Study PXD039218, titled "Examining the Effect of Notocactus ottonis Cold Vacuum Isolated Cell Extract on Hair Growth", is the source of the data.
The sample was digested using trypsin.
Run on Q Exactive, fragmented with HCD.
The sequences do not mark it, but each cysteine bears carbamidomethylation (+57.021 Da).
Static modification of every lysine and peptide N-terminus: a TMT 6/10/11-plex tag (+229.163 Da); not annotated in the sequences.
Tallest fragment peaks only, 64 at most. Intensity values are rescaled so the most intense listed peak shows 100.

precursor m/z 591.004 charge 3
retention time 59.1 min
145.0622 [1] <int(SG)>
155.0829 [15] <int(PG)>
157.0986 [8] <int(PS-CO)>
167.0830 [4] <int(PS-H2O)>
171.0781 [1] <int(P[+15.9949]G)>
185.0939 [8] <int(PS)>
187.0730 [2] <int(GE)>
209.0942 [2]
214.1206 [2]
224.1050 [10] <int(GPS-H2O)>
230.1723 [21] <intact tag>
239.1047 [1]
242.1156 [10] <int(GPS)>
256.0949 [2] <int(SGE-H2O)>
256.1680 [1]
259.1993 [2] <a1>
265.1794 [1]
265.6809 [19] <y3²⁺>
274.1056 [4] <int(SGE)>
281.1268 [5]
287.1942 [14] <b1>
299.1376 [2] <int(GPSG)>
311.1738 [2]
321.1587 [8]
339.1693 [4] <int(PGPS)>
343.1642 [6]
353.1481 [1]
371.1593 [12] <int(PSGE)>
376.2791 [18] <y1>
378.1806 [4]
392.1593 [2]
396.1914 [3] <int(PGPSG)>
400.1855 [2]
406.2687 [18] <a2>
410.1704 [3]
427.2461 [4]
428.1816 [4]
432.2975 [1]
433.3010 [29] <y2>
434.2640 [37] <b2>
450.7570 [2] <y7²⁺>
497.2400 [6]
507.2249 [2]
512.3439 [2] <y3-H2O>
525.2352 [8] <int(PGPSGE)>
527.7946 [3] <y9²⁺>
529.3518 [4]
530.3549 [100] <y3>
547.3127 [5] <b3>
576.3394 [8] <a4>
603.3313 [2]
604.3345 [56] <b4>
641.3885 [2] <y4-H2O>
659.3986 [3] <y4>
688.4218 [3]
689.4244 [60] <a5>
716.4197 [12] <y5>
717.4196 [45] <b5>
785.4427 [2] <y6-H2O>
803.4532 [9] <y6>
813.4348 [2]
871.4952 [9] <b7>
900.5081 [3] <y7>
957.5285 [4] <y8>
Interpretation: GFP[+15.9949]GLPGPSGEPGK
How sure: probable, 90%
Mods: oxidation on P3 | Theoretical neutral mass: 1769.9718 Da | Explained intensity: 89% | Cleavages seen: 13 of 13 | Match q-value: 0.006 | Residues the ladder does not order: none